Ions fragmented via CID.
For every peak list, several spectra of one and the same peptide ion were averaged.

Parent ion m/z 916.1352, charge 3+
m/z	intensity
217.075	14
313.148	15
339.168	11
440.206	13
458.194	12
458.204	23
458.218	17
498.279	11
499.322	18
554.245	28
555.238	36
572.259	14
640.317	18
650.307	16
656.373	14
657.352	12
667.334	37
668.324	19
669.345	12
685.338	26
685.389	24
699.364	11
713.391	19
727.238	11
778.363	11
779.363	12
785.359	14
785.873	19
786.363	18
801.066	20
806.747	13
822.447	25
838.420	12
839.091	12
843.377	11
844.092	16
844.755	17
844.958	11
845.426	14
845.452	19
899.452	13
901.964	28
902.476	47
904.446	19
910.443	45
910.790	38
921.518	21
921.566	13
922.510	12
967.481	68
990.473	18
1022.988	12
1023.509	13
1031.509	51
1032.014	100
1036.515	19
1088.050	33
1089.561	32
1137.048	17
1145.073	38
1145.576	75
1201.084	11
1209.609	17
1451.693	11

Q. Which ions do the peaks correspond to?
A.
y5 499.322
y6 685.389
y7 822.447
y8 921.518
y12++ 713.391
y15++ 901.964
y16++ 967.481
y18++ 1088.050
y19++ 1145.073
y21+++ 844.092
b2 217.075
b4 458.218
b5 572.259
b6 685.338
b4-H2O 440.206
b5-H2O 554.245
b5-NH3 555.238
b6-H2O 667.334
b6-NH3 668.324
b17-NH3++ 1022.988
a6 657.352
precursor-NH3+++ 910.443
y15++ isotope 902.476
precursor-NH3+++ isotope 910.790
y8 isotope 922.510
y19++ isotope 1145.576

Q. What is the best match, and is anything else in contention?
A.
#1 ESLQNLQMDYVDLYLVHWPIAAK: very high